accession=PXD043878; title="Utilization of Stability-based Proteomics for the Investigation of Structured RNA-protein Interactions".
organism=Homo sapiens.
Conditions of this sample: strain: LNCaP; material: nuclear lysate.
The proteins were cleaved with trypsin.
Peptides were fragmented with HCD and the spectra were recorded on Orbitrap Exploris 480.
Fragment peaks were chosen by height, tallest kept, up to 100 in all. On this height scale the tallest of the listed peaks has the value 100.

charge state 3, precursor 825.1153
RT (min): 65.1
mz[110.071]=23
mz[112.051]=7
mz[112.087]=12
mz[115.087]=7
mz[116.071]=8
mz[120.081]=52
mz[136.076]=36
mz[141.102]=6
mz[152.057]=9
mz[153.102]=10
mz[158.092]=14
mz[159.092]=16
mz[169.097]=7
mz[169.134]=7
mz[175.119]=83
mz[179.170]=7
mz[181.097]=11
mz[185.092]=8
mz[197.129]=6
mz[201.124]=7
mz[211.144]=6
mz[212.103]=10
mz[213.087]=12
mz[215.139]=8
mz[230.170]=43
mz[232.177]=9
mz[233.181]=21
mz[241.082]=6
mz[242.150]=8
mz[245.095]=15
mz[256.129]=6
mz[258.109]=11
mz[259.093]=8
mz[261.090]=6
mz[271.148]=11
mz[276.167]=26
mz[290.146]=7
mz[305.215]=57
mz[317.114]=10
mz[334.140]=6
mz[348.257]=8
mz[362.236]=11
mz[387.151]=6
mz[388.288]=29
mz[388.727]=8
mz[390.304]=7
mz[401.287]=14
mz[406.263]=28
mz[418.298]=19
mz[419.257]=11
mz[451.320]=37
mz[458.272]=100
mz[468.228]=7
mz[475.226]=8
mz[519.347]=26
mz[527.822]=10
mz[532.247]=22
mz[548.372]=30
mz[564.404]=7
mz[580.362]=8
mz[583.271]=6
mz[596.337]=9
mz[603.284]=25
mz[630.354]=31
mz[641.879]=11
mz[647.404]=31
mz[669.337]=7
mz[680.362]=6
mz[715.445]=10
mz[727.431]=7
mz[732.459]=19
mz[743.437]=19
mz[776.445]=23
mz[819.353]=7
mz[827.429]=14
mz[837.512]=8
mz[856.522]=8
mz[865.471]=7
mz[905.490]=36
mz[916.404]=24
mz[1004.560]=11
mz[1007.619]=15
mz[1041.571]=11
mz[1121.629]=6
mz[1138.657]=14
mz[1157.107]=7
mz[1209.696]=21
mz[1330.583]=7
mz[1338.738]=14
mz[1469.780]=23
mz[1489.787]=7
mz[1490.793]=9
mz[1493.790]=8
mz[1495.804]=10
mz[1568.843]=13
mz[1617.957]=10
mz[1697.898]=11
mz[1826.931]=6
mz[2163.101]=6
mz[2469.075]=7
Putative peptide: [TMTpro]-TLQEEVMEAMGIK[TMTpro]ETR, 99%
Modified residues: a TMTpro tag on the N-terminus and a TMTpro tag on K13; Formula: C93[13C]14H183N23[15N]4O34S2; Protein match: Large ribosomal subunit protein uL24m (MRPL24, Q96A35); Protein's organism: Homo sapiens; Observed mass: 2472.324 Da; Stretches of unproven order: G11-I12, K13-E14
Explained peaks:
112.087 immonium R-NH3
158.092 y1-NH3
175.119 y1
276.167 y2
305.215 tag ion
387.151 internal QEE
406.263 b1
419.257 y4++
519.347 b2
647.404 b3
732.459 internal GIK[TMTpro]E
776.445 b4
837.512 y4
905.490 b5
1004.560 b6
1007.619 y6
1121.629 y7-NH3
1138.657 y7
1209.696 y8
1338.738 y9
1469.780 y10
1568.843 y11
1697.898 y12
1826.931 y13